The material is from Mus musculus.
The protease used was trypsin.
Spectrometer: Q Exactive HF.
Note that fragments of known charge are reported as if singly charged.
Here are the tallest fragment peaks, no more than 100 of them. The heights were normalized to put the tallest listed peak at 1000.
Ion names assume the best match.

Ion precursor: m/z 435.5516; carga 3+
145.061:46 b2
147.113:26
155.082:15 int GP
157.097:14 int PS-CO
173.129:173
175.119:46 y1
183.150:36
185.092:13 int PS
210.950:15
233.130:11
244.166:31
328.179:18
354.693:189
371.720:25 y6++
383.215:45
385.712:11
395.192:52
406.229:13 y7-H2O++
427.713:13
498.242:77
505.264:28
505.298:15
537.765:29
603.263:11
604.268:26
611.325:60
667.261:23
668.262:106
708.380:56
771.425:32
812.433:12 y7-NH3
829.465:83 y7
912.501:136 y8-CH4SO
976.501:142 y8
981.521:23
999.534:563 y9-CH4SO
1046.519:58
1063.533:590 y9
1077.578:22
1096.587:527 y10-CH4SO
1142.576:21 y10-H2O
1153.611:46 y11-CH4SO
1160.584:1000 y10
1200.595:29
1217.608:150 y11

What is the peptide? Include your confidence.
SGPSM(+15.99)SSLRPNR
Posterior probability: 0.99

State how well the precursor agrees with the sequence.
Calculated m/z 435.5507 implies an error of +2.1 ppm.

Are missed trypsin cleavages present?
Missed sites: 0.